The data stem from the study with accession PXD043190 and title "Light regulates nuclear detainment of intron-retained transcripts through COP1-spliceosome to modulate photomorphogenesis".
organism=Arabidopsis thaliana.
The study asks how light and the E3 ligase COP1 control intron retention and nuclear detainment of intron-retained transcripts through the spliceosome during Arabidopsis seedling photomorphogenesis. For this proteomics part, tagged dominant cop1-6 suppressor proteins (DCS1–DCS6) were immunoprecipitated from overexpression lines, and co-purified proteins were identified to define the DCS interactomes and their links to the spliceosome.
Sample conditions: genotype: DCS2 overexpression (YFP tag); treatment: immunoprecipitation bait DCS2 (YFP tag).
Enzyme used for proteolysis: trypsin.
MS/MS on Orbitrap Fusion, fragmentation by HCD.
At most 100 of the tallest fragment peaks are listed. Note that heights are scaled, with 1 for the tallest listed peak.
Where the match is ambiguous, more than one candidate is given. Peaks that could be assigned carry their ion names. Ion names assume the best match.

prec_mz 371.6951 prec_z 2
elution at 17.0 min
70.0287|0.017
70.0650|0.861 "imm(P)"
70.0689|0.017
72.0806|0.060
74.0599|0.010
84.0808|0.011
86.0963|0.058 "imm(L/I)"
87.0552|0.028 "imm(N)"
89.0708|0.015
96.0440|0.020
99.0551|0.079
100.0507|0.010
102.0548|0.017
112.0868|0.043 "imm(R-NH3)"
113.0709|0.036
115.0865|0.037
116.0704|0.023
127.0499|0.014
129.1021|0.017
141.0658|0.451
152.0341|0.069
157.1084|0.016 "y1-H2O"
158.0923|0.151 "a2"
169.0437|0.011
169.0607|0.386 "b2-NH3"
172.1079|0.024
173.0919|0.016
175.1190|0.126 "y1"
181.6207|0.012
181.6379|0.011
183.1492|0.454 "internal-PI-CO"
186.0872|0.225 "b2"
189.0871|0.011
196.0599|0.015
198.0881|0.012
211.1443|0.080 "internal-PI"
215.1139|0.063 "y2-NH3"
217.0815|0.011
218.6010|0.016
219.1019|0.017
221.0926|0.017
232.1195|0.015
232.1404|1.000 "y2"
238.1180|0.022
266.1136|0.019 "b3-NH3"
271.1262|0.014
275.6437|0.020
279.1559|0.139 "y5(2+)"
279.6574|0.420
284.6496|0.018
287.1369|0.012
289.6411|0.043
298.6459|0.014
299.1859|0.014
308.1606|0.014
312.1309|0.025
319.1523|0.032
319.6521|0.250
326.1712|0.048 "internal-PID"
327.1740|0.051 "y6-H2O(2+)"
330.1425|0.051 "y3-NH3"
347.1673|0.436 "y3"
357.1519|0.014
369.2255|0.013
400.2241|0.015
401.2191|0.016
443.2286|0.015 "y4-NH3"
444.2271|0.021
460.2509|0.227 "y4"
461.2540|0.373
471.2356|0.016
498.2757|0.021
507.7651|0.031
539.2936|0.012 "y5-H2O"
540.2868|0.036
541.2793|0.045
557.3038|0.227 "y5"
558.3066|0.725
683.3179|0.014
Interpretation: ANPIDGR
Estimated probability: 0.99
Not ruled out: none found
Modified residues: none | Chemical formula: C30H51N11O11 | Monoisotopic mass: 741.3770 Da | Precursor error: -1.8 ppm | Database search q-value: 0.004 | From protein: ATP synthase subunit alpha, chloroplastic (atpA, P56757) | Residues: 113-119 | Taxon: Arabidopsis thaliana | Observed mass: 741.376 Da | Cleavage: one end was not made by the enzyme | Order taken from the database: A1-N2